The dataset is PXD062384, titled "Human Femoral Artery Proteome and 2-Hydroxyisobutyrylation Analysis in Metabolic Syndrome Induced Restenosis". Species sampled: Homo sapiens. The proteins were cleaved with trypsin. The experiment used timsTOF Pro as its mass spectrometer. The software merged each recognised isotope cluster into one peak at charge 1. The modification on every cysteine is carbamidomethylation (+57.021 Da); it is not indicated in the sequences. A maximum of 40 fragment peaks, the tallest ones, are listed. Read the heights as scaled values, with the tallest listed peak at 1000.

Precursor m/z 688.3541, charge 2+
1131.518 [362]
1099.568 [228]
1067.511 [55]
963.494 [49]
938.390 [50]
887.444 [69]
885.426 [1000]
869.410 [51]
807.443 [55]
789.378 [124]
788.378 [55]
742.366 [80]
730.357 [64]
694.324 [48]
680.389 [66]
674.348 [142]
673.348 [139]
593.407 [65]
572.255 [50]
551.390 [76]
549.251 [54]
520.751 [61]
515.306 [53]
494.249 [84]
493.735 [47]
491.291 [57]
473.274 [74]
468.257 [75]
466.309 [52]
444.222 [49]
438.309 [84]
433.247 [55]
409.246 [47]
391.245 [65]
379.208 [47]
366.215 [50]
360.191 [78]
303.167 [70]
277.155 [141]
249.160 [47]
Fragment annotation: 249.160 a2, 277.155 b2, 473.274 b4-H2O, 491.291 b4, 493.735 y8++, 673.348 y5, 742.366 b7-H2O, 788.378 y6, 885.426 y7, 1099.568 y9
Best hit: LYLTPDGFFFR
Est. probability: 0.99
Could also be: n/a
Modified residues: none
Elemental formula: C69H94N14O16
Precursor error: -2.6 ppm
Share of listed intensity explained: 45%
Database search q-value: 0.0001
Species: Homo sapiens
Neutral mass: 1374.694 Da
Order taken from the database: L1-Y2, G7-R11